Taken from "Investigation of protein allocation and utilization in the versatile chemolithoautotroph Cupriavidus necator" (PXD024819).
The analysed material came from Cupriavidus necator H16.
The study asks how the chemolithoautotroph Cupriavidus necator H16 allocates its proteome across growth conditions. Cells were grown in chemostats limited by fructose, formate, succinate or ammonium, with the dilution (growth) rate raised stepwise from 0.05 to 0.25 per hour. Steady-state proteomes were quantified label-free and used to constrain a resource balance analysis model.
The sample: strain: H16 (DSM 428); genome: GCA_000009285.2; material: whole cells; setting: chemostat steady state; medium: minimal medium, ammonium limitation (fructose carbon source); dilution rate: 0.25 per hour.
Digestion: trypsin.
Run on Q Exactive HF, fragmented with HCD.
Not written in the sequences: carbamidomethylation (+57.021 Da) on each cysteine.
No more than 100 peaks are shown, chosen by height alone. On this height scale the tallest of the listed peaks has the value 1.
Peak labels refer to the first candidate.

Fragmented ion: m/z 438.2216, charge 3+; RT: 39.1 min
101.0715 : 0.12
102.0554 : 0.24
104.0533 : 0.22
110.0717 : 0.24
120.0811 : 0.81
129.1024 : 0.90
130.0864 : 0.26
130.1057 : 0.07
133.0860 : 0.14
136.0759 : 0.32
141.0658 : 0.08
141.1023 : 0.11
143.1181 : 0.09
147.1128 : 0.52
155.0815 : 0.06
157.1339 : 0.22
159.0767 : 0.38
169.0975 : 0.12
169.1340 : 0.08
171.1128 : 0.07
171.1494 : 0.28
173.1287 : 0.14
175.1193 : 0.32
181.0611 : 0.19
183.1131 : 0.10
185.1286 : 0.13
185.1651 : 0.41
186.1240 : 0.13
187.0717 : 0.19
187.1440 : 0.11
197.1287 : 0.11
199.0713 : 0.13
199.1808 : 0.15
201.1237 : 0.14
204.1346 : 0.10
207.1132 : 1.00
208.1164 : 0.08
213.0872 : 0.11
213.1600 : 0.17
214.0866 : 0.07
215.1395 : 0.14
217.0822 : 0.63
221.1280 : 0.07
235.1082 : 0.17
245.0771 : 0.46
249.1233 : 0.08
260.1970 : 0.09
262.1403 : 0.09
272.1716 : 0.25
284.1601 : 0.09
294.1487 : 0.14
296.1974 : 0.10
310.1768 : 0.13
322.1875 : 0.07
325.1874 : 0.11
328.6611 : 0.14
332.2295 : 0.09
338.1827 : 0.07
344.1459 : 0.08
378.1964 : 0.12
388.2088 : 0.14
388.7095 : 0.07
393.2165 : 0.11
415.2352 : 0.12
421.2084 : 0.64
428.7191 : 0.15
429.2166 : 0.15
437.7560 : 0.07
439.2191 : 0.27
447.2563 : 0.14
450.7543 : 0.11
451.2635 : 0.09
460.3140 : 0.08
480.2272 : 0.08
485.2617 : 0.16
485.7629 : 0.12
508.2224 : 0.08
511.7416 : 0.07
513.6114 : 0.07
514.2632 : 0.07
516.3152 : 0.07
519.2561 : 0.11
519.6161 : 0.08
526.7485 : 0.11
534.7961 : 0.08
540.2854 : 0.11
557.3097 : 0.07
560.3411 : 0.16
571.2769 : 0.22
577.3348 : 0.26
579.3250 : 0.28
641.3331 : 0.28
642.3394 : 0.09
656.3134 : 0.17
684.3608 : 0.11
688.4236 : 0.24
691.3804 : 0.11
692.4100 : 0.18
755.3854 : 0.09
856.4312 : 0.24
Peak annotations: [(147.1128, "y1"), (204.1346, "y2"), (519.2561, "y4"), (656.3134, "y5"), (328.6611, "y5^2+"), (755.3854, "y6"), (378.1964, "y6^2+"), (856.4312, "y7"), (428.7191, "y7^2+"), (485.2617, "y8^2+"), (534.7961, "y9^2+"), (245.0771, "b2"), (344.1459, "b3"), (129.1024, "y1-H2O"), (130.0864, "y1-NH3"), (186.1240, "y2-H2O"), (217.0822, "a2"), (338.1827, "internal TVH"), (451.2635, "internal LTVH"), (102.0554, "Imm-E"), (110.0717, "Imm-H"), (130.1057, "y1-H2O isotope"), (429.2166, "y7^2+ isotope"), (485.7629, "y8^2+ isotope")]
Candidates, best first: {"DEVLTVHWQ(deam)GK": "confident"}
Molecular formula: C59H89N15O19; Calculated monoisotopic mass: 1311.6459 Da; Share of listed intensity explained: 29%; Bonds covered: 8 of 10; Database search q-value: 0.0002; Species: Cupriavidus necator; Precursor neutral mass: 1311.643 Da; Residues whose order the peaks leave open: D1-E2, W8-Q9